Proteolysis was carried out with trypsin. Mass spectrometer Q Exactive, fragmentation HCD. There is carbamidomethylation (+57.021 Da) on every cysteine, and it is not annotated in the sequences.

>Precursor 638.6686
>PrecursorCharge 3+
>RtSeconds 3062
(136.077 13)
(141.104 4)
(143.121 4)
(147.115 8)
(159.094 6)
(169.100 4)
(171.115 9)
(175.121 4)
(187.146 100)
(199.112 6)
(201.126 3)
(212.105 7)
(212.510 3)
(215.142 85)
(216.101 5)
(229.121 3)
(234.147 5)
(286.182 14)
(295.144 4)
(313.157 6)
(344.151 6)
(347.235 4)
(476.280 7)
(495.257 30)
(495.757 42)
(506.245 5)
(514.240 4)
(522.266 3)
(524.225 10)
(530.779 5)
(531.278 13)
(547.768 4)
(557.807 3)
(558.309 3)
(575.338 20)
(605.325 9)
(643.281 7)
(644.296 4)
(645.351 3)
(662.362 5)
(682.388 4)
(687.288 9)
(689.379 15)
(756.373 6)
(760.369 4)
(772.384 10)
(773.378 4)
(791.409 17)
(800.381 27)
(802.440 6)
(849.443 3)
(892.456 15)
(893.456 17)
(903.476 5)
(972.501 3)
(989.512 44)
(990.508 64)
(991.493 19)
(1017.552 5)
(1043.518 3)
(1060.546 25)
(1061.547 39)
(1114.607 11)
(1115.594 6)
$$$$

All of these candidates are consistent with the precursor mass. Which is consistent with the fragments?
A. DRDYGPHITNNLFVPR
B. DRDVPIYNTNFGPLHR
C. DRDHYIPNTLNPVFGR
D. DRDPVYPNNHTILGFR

Which one? C, DRDHYIPNTLNPVFGR. Matching b and y ions: 1 for A, 1 for B, 11 for C and 1 for D.

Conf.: confident, 99%
Identified fragments: 136.077 imm(Y), 175.121 y(1), 344.151 b(5)++, 506.245 b(8)++, 524.225 b(4), 547.768 b(9)-H2O++, 557.807 y(10)++, 558.309 y(5)-NH3, 575.338 y(5), 687.288 b(5), 689.379 y(6), 772.384 a(6), 800.381 b(6), 1017.552 y(9), 1114.607 y(10)